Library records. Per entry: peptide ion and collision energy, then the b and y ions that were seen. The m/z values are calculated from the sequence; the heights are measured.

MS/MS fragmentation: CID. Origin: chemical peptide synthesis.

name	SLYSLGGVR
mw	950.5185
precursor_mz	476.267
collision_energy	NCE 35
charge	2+
Product m/z,Int. [%],Ion
175.119,2,y1
201.123,23,b2
251.161,1,y5++
274.187,2,y2
331.209,9,y3
364.187,11,b3
376.208,28,y7++
388.230,53,y4
432.751,4,y8++
451.219,6,b4
501.314,13,y5
564.303,14,b5
588.346,34,y6
621.324,5,b6
751.410,100,y7
777.414,3,b8

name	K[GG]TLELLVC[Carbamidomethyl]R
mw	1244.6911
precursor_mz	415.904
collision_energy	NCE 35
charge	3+
Product m/z,Int. [%],Ion
175.119,1,y1
217.613,12,y3++
274.155,19,y4++
293.663,2,b4++
330.697,11,y5++
335.150,27,y2
344.193,1,b2
350.205,9,b5++
395.218,2,y6++
406.747,86,b6++
434.218,100,y3
451.760,1,y7++
456.282,19,b7++
457.277,3,b3
502.284,1,y8++
536.297,2,b8++
547.302,17,y4
586.320,11,b4
660.386,3,y5
699.404,35,b5
812.488,8,b6
902.513,2,y7
1003.560,1,y8

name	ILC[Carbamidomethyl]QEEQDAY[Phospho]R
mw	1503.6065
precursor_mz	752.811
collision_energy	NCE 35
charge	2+
Product m/z,Int. [%],Ion
227.175,1,b2
387.206,9,b3
418.149,15,y2
489.186,13,y3
515.265,4,b4
559.711,1,y8++
604.213,19,y4
639.726,100,y9++
644.307,9,b5
696.268,15,y10++
732.271,8,y5
773.350,5,b6
861.314,19,y6
901.408,8,b7
990.356,20,y7
1016.435,7,b8
1087.472,5,b9
1118.415,3,y8
1278.446,9,y9
1330.502,5,b10

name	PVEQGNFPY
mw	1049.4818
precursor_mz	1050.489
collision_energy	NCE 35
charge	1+
Product m/z,Int. [%],Ion
326.171,5,b3
426.202,2,y3
454.230,12,b4
511.251,5,b5
625.294,13,b6
725.325,12,y6
772.362,100,b7
854.368,6,y7
869.415,9,b8

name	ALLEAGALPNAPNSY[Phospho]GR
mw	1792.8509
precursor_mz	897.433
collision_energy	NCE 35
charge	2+
Product m/z,Int. [%],Ion
427.255,1,b4
498.292,1,b5
555.314,2,b6
626.351,14,b7
684.309,2,y13++
739.435,37,b8
748.830,2,y14++
773.298,12,y6
805.372,2,y15++
844.335,5,y7
950.531,2,b10
958.378,2,y8
1021.568,7,b11
1055.431,100,y9
1168.515,13,y10
1239.552,3,y11
1296.573,6,y12
1367.610,2,y13

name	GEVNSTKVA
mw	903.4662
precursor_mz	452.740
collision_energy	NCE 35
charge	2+
Product m/z,Int. [%],Ion
187.071,15,b2
189.123,18,y2
286.140,13,b3
310.174,4,y6++
317.218,12,y3
358.682,15,b7++
359.708,19,y7++
400.183,37,b4
408.217,100,b8++
418.266,24,y4
424.230,24,y8++
487.215,6,b5
505.298,13,y5
588.262,6,b6
619.341,32,y6
716.357,34,b7
718.409,18,y7
815.426,38,b8

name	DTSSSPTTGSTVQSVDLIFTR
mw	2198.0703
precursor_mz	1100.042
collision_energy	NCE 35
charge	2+
Product m/z,Int. [%],Ion
423.235,46,y3
478.178,3,b5
536.319,20,y4
639.856,3,y11++
649.403,19,y5
676.278,3,b7
683.372,1,y12++
762.407,2,y14++
764.430,56,y6
777.326,7,b8
812.931,3,y15++
834.348,7,b9
861.457,100,y16++
863.499,14,y7
904.973,20,y17++
921.380,5,b10
948.489,12,y18++
950.531,51,y8
992.005,19,y19++
1022.427,5,b11
1042.529,7,y20++
1078.589,60,y9
1121.496,10,b12
1177.658,27,y10
1249.554,10,b13
1278.705,28,y11
1336.586,4,b14
1365.737,18,y12
1422.759,50,y13
1435.655,12,b15
1523.806,18,y14
1550.682,5,b16
1624.854,2,y15
1663.766,9,b17
1721.907,28,y16
1776.850,26,b18
1808.939,3,y17
1923.918,4,b19

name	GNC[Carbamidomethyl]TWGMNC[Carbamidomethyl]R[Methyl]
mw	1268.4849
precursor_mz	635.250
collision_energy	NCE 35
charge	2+
Product m/z,Int. [%],Ion
189.135,2,y1
326.139,3,y5++
332.102,9,b3
349.165,9,y2
419.178,4,y6++
433.150,8,b4
463.208,30,y3
469.702,2,y7++
549.718,39,y8++
594.249,15,y4
619.229,30,b5
651.270,100,y5
676.251,3,b6
807.291,8,b7
837.349,52,y6
921.334,4,b8
938.397,28,y7
1081.365,3,b9
1098.428,3,y8

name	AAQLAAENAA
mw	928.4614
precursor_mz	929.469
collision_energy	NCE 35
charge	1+
Product m/z,Int. [%],Ion
455.261,4,b5
526.298,7,b6
546.252,1,y6
655.341,13,b7
659.336,1,y7
769.384,15,b8
787.394,2,y8
840.421,100,b9

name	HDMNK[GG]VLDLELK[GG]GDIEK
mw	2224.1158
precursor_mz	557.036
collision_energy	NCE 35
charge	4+
Product m/z,Int. [%],Ion
253.093,5,b2
276.155,2,y2
318.160,1,b7+++
356.503,2,b8+++
370.661,17,b5++
384.134,2,b3
386.884,1,y9+++
389.239,9,y3
402.217,16,y6++
420.195,19,b6++
425.226,5,y10+++
437.212,3,b10+++
458.759,22,y7++
462.921,9,y11+++
474.906,7,b11+++
476.737,8,b7++
495.943,4,y12+++
498.177,9,b4
504.266,7,y4
523.280,5,y8++
534.251,14,b8++
561.288,11,y5
574.626,1,b13+++
576.656,5,y13+++
579.822,27,y9++
590.793,5,b9++
612.968,7,b14+++
614.670,4,y14+++
637.335,27,y10++
650.663,3,b15+++
655.314,20,b10++
693.877,100,y11++
696.693,4,y16+++
711.856,10,b11++
740.314,4,b5
743.412,20,y12++
803.426,8,y6
839.383,3,b6
916.510,4,y7
918.949,2,b14++
1045.552,2,y8

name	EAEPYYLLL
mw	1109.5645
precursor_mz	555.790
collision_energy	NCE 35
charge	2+
Product m/z,Int. [%],Ion
201.087,7,b2
245.186,43,y2
330.130,14,b3
358.270,43,y3
427.182,7,b4
521.333,21,y4
590.246,14,b5
753.309,89,b6
781.449,43,y6
866.393,100,b7
979.477,93,b8
981.529,7,y8

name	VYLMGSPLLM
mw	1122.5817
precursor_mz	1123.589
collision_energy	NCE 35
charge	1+
Product m/z,Int. [%],Ion
376.226,3,y3
473.279,46,y4
507.264,1,b4
560.311,6,y5
564.285,1,b5
617.333,5,y6
651.317,11,b6
748.373,15,y7
861.457,41,y8
974.538,100,b9
1024.521,1,y9